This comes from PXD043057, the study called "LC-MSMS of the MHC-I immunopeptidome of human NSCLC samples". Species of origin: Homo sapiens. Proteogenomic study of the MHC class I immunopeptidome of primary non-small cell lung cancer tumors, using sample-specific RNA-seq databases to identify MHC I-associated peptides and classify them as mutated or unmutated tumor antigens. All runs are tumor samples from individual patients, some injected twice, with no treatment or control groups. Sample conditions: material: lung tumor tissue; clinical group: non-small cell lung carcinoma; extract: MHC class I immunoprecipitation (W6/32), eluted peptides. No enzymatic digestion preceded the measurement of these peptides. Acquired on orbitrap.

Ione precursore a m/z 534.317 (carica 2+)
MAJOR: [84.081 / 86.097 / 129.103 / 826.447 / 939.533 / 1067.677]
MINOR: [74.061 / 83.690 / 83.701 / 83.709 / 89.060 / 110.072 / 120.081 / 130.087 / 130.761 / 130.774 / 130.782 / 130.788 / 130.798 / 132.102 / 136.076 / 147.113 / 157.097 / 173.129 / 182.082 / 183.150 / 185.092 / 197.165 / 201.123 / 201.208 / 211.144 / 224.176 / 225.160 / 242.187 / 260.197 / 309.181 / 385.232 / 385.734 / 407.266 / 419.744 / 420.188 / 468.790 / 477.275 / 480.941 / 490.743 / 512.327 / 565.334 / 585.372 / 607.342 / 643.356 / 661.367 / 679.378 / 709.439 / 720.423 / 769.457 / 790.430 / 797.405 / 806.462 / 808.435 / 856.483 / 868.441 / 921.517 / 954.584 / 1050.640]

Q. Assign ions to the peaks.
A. 74.06 immonium T; 84.08 immonium K-17; 86.10 immonium L/I; 120.08 immonium F; 129.10 y1-18; 130.09 y1-17; 147.11 y1; 224.18 b2-18; 225.16 b2-17; 242.19 b2; 260.20 y2; 407.27 y3; 420.19 int. FNGT; 565.33 y5; 643.36 b6-18; 661.37 b6; 679.38 y6; 790.43 b7-18; 808.44 b7; 826.45 y7; 921.52 b8; 939.53 y8

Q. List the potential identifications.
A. KLFNGTFLK
Confidence: 99%

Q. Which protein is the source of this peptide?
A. Vacuolar fusion protein CCZ1 homolog (CCZ1, P86791), residues 146 to 154.

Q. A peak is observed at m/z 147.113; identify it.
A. It is y1 at m/z 147.113: the last residue (K), charge 1+.